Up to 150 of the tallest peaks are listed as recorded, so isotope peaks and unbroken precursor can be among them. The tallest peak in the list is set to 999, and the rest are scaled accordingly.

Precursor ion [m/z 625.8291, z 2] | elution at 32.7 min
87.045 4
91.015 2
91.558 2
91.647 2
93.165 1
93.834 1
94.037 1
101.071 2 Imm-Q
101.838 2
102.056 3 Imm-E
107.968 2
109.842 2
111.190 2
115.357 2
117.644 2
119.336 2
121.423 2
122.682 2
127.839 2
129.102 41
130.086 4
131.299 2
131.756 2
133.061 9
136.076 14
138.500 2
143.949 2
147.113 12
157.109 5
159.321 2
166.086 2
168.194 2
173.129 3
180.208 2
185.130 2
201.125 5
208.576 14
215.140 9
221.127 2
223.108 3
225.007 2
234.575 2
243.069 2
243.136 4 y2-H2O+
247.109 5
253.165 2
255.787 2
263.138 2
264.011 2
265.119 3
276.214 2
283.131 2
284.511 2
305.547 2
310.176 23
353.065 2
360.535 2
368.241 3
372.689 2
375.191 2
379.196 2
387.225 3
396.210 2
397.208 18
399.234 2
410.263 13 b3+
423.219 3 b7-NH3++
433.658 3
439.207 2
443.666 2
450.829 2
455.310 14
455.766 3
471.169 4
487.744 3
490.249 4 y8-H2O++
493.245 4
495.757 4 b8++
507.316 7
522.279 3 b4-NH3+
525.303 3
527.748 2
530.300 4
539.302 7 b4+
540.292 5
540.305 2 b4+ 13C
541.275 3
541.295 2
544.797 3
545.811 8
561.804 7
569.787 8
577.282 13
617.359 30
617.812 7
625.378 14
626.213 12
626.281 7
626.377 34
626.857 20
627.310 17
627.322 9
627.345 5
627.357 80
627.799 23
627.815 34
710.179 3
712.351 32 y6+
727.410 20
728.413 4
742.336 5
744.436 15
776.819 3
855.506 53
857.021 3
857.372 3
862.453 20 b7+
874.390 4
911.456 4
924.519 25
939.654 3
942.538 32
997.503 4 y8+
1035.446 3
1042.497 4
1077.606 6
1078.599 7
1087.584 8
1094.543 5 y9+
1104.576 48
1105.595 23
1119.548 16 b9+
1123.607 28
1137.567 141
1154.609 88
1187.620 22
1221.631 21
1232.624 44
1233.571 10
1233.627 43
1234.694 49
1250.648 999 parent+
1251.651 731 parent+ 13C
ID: RPREPPEQEL
Reliability: highly likely, 90%
Modified residues: none
Elemental formula: C53H87N17O18
Precursor mass error: +1.7 ppm
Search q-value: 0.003
Protein's organism: Homo sapiens
Measured neutral mass: 1249.644 Da

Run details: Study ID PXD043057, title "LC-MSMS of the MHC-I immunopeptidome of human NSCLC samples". Species of origin: Homo sapiens. Experimental condition: material: lung tumor tissue; clinical group: non-small cell lung carcinoma; extract: MHC class I immunoprecipitation (W6/32), eluted peptides. These peptides were analyzed without prior protease digestion. The instrument in this experiment was orbitrap.